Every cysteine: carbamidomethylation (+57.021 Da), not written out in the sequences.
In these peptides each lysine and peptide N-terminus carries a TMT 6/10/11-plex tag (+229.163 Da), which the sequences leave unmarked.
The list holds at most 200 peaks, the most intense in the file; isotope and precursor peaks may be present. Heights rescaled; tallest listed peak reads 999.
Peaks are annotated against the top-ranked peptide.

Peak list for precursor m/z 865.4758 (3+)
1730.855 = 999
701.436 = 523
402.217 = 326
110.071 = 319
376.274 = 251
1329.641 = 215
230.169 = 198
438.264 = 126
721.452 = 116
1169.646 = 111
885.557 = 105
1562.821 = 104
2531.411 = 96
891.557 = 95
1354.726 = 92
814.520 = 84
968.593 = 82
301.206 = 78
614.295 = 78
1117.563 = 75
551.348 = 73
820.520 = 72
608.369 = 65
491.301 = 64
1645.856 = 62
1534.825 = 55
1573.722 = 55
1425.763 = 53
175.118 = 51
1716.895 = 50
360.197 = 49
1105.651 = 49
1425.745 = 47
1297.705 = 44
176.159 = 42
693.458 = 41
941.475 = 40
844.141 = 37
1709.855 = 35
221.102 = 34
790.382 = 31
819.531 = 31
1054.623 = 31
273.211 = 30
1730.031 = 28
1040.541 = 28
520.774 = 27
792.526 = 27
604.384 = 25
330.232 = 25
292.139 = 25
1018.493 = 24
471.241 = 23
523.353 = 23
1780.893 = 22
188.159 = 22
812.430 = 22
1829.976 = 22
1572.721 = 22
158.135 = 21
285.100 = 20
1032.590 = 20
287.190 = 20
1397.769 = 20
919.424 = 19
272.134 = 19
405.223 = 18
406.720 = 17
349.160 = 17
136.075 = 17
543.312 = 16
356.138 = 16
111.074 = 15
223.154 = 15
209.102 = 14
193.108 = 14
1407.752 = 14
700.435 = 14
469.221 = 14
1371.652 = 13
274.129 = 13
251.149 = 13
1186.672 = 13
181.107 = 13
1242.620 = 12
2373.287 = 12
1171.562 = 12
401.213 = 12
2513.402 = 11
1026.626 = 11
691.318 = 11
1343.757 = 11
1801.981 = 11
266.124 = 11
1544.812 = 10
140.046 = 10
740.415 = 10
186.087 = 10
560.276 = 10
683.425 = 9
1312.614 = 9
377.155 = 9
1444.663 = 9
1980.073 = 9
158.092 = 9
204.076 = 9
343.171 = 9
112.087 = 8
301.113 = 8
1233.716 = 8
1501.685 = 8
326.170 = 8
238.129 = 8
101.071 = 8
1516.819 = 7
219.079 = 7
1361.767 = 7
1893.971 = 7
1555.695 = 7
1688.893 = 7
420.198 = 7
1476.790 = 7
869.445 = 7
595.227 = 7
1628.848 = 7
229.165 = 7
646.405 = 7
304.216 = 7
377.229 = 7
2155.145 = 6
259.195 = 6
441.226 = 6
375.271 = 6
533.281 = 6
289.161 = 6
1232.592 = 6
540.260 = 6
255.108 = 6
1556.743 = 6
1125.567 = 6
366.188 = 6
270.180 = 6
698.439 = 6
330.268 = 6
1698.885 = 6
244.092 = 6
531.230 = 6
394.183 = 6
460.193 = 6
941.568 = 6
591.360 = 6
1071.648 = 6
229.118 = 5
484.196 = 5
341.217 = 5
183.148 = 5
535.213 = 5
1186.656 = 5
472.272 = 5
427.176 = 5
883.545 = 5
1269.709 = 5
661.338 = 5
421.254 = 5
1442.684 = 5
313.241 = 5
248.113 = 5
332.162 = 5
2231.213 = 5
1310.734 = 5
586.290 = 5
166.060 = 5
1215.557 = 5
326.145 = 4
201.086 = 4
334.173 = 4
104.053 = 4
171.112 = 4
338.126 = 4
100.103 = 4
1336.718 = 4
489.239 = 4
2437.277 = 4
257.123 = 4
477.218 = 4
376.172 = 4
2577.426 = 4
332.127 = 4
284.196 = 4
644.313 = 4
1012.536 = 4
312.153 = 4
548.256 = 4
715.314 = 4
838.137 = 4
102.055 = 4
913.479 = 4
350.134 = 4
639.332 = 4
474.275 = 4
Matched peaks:
376.274 → y1 +K
491.301 → y2 +D
604.384 → y3 +L
701.436 → y4 +P
814.520 → y5 +L
885.557 → y6 +A
1032.590 → y7 +M[Oxidation]
301.206 → b1 +A
438.264 → b2 +H
551.348 → b3 +I
608.369 → b4 +G
721.452 → b5 +L
820.520 → b6 +V
891.557 → b7 +A
1054.623 → b8 +Y
1169.646 → b9 +D
1297.705 → b10 +Q
1354.726 → b11 +G
1425.763 → b12 +A
1562.821 → b13 +H
1709.855 → b14 +M[Oxidation]
1780.893 → b15 +A
1893.971 → b16 +L
474.275 → y2-NH3
683.425 → y4-H2O
968.593 → y7-CH4SO
1105.651 → y8-CH4SO
1233.716 → y10-CH4SO
1361.767 → y11-CH4SO
1476.790 → y12-CH4SO
1980.073 → y17-CH4SO
1336.718 → b11-H2O
1407.752 → b12-H2O
1544.812 → b13-H2O
1645.856 → b14-CH4SO
1716.895 → b15-CH4SO
1829.976 → b16-CH4SO
2155.145 → b19-CH4SO
273.211 → a1
523.353 → a3
693.458 → a5
792.526 → a6
1026.626 → a8
1269.709 → a10
1397.769 → a12
1534.825 → a13
844.141 → precursor-CH4SO(3+)
158.092 → int. QG-CO
171.112 → int. IG
181.107 → int. AH-CO
186.087 → int. QG
209.102 → int. AH
219.079 → int. M[Oxidation]A
223.154 → int. HI-CO
229.118 → int. LD
244.092 → int. DQ
251.149 → int. HI
257.123 → int. QGA
266.124 → int. GAH
270.180 → int. GLV
284.196 → int. IGL
285.100 → int. HM[Oxidation]
301.113 → int. DQG
326.170 → int. PLD
332.162 → int. M[Oxidation]AL
334.173 → int. VAY
341.217 → int. GLVA
350.134 → int. AYD
356.138 → int. AHM[Oxidation]
394.183 → int. QGAH
421.254 → int. HIGL
427.176 → int. AHM[Oxidation]A
469.221 → int. HM[Oxidation]AL
101.071 → Imm-Q
104.053 → Imm-M
110.071 → Imm-H
136.075 → Imm-Y
230.169 → tag ion
111.074 → Imm-H+i
Top hit: AHIGLVAYDQGAHM[Oxidation]ALPLDK
Match probability: 99%
Close rivals: none close
Modified residues: oxidation on M14; Calculated monoisotopic mass: 2593.4092 Da; Error: -1.4 ppm; Explained intensity: 53%; Cleavages seen: 19 of 19; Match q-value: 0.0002; Protein's organism: Nematostella vectensis; Precursor neutral mass: 2593.406 Da; Order not shown by the fragments: none

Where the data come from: Organism(s): Nematostella vectensis. Proteolytic enzyme: trypsin. For these measurements the instrument was Q Exactive.